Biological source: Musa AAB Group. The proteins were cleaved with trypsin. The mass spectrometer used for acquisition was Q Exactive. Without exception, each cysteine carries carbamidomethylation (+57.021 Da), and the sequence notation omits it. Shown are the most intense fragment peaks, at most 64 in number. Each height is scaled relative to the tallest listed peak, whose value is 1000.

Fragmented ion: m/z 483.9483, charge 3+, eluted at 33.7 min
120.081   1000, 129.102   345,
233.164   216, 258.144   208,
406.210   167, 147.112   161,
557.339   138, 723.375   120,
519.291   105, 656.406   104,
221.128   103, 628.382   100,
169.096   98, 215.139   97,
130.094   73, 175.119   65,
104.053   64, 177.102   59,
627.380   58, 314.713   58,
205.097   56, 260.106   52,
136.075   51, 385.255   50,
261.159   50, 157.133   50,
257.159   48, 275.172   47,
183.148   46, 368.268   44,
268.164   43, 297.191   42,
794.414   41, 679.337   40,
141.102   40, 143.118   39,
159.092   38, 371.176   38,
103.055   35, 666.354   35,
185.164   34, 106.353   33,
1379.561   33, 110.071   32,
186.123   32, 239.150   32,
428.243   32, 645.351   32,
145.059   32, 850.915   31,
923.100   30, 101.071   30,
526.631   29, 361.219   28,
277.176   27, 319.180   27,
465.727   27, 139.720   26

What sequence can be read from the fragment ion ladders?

The precursor's neutral mass is 1448.823 Da, given m/z 483.9483 and charge 3+.

y series | from C-terminus | start H2O + H+ (19.018):
y1 147.112: +128.094 = K
y2 275.172: +128.060 = Q
y3 406.210: +131.038 = M
y4 519.291: +113.081 = L/I
y5 666.354: +147.063 = F
y6 723.375: +57.021 = G
y7 794.414: +71.039 = A
From the last y ion to the whole peptide (MH+): 655.42 = residues not identified by this step

b series, read from the N-terminus, starting from a proton (1.007):
b2 261.159: +260.152 = a gap, perhaps F + L/I
b ion 557.339: +296.180 = residues not identified by this step
b ion 656.406: +99.067 = V

Sequence with mass gaps: [gap 260.152][gap 296.180]VAGFLMQK. I and L are not distinguished.

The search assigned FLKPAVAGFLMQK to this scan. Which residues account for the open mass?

FL weighs 260.152, for the gap of 260.152.
KPA weighs 296.185, for the gap of 296.180.
The peptide's calculated mass is 1448.821 Da.

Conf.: very high
Peak identities:
imm(Q): 101.071
imm(M): 104.053
imm(F): 120.081
y1-H2O: 129.102
internal PA-CO: 141.102
y1: 147.112
internal PA: 169.096
internal GF-CO: 177.102
b3-H2O^2: 186.123
internal GF: 205.097
a2: 233.164
y2-H2O: 257.159
y2-NH3: 258.144
internal MQ: 260.106
b2: 261.159
internal PAV: 268.164
y2: 275.172
internal KPA: 297.191
y3: 406.210
y4: 519.291
b5: 557.339
b6: 656.406
y5: 666.354
y6: 723.375
y7: 794.414